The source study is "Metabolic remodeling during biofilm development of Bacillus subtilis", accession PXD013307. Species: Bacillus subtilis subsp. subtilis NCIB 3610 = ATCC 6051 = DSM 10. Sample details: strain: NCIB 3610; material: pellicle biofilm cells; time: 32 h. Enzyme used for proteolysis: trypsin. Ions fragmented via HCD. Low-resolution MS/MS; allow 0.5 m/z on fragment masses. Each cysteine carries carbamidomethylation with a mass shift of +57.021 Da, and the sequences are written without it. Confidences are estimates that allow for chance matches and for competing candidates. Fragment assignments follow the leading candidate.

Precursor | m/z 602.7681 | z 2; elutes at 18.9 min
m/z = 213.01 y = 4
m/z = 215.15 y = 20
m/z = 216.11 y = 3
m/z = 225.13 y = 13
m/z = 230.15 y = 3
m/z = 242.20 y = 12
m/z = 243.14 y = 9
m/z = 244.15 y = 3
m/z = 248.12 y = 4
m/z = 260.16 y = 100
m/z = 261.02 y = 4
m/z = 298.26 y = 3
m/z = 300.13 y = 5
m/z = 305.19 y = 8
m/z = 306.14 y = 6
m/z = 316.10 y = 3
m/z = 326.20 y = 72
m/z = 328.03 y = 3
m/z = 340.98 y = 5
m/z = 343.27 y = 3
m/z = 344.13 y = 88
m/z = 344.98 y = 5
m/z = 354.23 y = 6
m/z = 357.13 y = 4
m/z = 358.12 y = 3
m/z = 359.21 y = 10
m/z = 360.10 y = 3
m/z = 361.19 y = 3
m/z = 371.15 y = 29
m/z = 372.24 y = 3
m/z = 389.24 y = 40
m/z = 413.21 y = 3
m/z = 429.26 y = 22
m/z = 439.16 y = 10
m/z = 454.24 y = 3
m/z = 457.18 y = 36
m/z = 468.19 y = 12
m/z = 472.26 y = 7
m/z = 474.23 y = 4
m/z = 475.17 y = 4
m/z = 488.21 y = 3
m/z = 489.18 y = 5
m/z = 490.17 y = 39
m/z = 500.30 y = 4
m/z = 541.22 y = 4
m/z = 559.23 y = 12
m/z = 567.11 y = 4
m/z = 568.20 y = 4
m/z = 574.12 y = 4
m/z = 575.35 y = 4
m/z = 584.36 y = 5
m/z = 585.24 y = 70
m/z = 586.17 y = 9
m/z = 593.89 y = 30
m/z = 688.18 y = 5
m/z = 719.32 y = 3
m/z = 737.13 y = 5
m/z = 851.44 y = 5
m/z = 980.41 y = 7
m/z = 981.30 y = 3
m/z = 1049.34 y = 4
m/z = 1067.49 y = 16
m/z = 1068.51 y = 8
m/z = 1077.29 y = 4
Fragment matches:
225.13  b2
230.15  y2-18
248.12  y2
305.19  y3
326.20  a3
354.23  b3
468.19  y4
489.18  a4
593.89  precursor-18(2+)
719.32  b6-18
851.44  y7
980.41  y8
981.30  y8+i
1067.49  y9
1068.51  y9+i
Proposed peptides:
#1 HSEYGYYGTK (99%)
Monoisotopic mass: 1203.5197 Da
Error: +1.7 ppm
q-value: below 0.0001
Organism: Bacillus subtilis
Precursor neutral mass: 1203.522 Da